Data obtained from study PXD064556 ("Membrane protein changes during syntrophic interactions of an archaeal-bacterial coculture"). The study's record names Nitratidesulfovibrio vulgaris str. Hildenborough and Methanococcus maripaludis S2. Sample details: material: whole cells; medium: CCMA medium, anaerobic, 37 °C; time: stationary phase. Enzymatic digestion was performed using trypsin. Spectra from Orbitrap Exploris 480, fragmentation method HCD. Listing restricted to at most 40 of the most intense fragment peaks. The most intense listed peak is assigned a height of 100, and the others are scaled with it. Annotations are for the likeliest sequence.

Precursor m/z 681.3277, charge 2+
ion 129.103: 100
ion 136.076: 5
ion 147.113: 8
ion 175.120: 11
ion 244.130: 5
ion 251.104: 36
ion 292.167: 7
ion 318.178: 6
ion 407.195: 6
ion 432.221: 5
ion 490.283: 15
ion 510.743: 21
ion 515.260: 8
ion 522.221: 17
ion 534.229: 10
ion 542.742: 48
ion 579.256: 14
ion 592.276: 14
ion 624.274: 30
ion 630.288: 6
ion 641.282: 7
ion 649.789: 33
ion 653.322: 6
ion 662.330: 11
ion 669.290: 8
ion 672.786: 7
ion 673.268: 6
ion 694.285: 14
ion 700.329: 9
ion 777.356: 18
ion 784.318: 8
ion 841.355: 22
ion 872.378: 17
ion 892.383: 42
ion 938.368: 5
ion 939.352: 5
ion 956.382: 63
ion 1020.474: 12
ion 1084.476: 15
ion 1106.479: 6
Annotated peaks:
175.120	y1
490.283	y4
662.330	y6
777.356	y7
1106.479	y10
700.329	b6
872.378	b8
Matches:
  VREAEDGDIMAR [90%]
Modifications: none
Theoretical neutral mass: 1360.6405 Da
Precursor mass error: +0.2 ppm
Matched intensity: 13%
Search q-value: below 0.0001
Precursor neutral mass: 1360.641 Da
Apparently also in the isolation window: DYKDFDM[+15.9949]NGNK, 2+, precursor 681.79. Ions: y1 147.113, y3 318.178, b3 407.195, y4 432.221, b4 522.221, y5 579.256, b5 669.290, y6 694.285, b6 784.318, y7 841.355, y8 956.382, y9 1084.476